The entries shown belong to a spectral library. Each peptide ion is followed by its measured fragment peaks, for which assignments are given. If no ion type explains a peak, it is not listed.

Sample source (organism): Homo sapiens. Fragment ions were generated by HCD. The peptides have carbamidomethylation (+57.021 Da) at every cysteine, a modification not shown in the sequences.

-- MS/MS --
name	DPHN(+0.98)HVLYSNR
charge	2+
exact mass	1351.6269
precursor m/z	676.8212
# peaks
110.072 (0.62) <imm. H>
112.087 (0.02) <imm. R-NH3>
136.076 (0.05) <imm. Y>
175.119 (0.17) <y1>
185.092 (0.08) <a2>
207.124 (0.12) <internal PH-CO>
225.099 (0.07) <internal HN(+0.98)-CO>
235.119 (0.63) <internal PH>
253.093 (0.38) <internal HN(+0.98)>
332.135 (0.26) <b3-H2O>
350.145 (0.37) <b3>
376.192 (0.11) <y3>
390.151 (0.07) <internal HN(+0.98)H>
444.738 (0.11) <y7++>
447.162 (0.04) <b4-H2O>
465.172 (0.07) <b4>
487.204 (0.08) <internal PHN(+0.98)H>
489.219 (0.06) <internal HN(+0.98)HV>
493.241 (0.08) <y8-H2O++>
502.252 (0.07) <y8++>
539.259 (0.22) <y4>
561.776 (0.65) <y9-H2O++>
570.781 (0.85) <y9++>
586.273 (0.04) <internal PHN(+0.98)HV>
610.302 (0.39) <y10-H2O++>
619.307 (0.96) <y10++>
652.341 (0.40) <y5>
667.816 (0.19) <prec-H2O++>
751.408 (0.40) <y6>
871.444 (0.03) <y7-NH3>
888.467 (0.84) <y7>
985.488 (0.15) <y8-H2O>
986.472 (0.15) <y8-NH3>
1003.495 (1.00) <y8>
1140.547 (0.09) <y9>
ID confidence: 99%